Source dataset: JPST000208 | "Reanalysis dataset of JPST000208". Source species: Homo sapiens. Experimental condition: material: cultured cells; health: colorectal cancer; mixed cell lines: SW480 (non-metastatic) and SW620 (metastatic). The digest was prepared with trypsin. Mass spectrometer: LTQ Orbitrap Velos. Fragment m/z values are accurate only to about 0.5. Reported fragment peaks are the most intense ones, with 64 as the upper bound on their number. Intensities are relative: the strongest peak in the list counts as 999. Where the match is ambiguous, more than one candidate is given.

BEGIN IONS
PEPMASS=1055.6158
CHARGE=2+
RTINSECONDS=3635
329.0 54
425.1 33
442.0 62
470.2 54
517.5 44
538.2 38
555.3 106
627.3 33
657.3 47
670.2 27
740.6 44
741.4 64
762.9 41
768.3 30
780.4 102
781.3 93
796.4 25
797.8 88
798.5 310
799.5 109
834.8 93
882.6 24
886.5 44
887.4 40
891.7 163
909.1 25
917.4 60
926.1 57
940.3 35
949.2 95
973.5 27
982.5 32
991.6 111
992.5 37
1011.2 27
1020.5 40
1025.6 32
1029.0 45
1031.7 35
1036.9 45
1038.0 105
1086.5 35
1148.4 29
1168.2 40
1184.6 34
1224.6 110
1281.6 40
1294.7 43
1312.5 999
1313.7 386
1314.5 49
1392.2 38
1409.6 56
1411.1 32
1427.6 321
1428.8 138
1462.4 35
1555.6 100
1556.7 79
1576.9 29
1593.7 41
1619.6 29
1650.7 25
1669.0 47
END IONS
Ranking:
1. NVDILKDPETVKQLGSILK - 0.99
Chemical formula: C94H164N24O30 | Calculated mass: 2109.2045 Da | Precursor error: +5.9 ppm | Explained intensity: 69% | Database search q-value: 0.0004 | Source protein: Exportin-1 (XPO1, O14980) | Species: Homo sapiens | Neutral mass: 2109.217 Da | Stretches of unproven order: N1-V2, P8-E9, T10-V11, K12-L14, S16-K19
Ions assigned: 1312.5 y12, 1313.7 y12 isotope, 1427.6 y13, 798.5 b7, 891.7 y16 2+, 1428.8 y13 isotope, 1224.6 b11, 799.5 b7 isotope, 555.3 b5, 780.4 b7-H2O, 1555.6 y14, 949.2 y17 2+, 834.8 y15 2+, 1556.7 y14 isotope, 741.4 y7-NH3, 442.0 b4, 1409.6 y13-H2O, 329.0 b3, 1669.0 y15, 886.5 y8, 1294.7 y12-H2O, 1593.7 b14, 538.2 b5-NH3, 1086.5 y10, 425.1 b4-NH3, 1650.7 b15